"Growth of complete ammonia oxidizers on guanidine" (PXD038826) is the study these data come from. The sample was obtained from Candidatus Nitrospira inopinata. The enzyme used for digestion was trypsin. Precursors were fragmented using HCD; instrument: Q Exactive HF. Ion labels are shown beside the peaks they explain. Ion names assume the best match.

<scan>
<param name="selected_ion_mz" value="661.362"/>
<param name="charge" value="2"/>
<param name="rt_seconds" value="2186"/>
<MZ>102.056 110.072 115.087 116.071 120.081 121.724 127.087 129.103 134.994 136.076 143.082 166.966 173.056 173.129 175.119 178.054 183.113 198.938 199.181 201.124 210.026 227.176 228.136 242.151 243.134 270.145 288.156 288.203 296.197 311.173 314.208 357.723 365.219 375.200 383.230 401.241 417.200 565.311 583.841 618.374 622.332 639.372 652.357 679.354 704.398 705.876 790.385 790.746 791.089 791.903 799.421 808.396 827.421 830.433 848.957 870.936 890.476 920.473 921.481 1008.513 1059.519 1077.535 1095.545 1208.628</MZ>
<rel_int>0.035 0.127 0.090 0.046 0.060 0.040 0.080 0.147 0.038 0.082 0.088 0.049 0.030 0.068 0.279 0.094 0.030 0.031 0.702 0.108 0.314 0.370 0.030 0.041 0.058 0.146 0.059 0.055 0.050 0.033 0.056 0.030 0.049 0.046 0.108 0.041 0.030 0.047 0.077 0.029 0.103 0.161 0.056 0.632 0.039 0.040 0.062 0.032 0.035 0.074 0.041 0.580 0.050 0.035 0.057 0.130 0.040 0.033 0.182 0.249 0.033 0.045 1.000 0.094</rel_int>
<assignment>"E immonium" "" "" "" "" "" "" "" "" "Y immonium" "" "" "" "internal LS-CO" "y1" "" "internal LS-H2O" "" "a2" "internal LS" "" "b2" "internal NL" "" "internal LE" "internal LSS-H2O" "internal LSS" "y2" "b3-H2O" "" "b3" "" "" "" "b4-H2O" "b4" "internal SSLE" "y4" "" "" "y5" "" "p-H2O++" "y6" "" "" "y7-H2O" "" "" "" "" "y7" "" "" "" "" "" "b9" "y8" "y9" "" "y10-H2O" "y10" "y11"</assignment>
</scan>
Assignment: ILSSLEGGYNLR
Confidence: 0.99
Other possibilities: none in contention
Monoisotopic mass: 1320.7038 Da; Matched intensity: 70%; Backbone bonds with an ion: 11 of 11; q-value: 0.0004; From protein: Histone deacetylase domain-containing protein (NITINOP_3275, A0A0S4KV17); Protein's organism: Candidatus Nitrospira